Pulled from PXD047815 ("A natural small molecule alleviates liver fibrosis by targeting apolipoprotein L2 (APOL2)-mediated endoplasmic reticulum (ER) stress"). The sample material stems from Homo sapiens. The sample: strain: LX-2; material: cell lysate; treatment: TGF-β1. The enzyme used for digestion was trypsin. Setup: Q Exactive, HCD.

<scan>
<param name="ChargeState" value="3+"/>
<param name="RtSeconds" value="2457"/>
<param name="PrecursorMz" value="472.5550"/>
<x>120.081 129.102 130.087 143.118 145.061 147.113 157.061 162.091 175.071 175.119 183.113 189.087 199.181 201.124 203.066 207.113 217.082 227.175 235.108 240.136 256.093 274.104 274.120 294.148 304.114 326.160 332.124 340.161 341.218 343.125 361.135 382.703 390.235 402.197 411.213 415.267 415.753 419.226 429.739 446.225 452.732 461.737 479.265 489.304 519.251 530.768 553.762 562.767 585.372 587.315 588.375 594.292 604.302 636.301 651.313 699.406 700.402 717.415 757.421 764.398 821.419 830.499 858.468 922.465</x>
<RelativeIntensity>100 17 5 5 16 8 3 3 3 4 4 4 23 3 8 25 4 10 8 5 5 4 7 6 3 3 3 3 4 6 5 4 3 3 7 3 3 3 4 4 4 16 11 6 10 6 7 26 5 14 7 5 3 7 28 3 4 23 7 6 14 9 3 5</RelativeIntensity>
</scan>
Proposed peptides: {"GSFSDTGLGDGKM[+15.9949]K": "99%"}
Calculated monoisotopic mass: 1414.6398 Da; Precursor mass error: +2.3 ppm; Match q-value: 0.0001; Protein match: Thyroid hormone receptor-associated protein 3 (THRAP3, Q9Y2W1); Organism: Homo sapiens; Precursor neutral mass: 1414.643 Da
Peak assignments: 120.081 -> F immonium, 129.102 -> y1-H2O, 130.087 -> y1-NH3, 145.061 -> b2, 147.113 -> y1, 175.071 -> int(SD-CO), 189.087 -> int(DT-CO), 203.066 -> int(SD), 207.113 -> int(SF-CO), 217.082 -> int(DT), 235.108 -> int(SF), 240.136 -> y4 2+, 256.093 -> int(DTG-H2O), 274.104 -> int(DTG), 274.120 -> b3-H2O, 294.148 -> y2, 304.114 -> int(SDT), 326.160 -> y6 2+, 361.135 -> int(SDTG), 382.703 -> y7 2+, 411.213 -> y8 2+, 415.267 -> y4-CH4SO, 429.739 -> y9-CH4SO 2+, 452.732 -> y9-H2O 2+, 461.737 -> y9 2+, 479.265 -> y4, 519.251 -> y10 2+, 530.768 -> y11-CH4SO 2+, 553.762 -> y11-H2O 2+, 562.767 -> y11 2+, 587.315 -> y6-CH4SO, 594.292 -> y5, 604.302 -> y12-CH4SO 2+, 636.301 -> y12 2+, 651.313 -> y6, 700.402 -> y7-CH4SO, 757.421 -> y8-CH4SO, 764.398 -> y7, 821.419 -> y8, 858.468 -> y9-CH4SO, 922.465 -> y9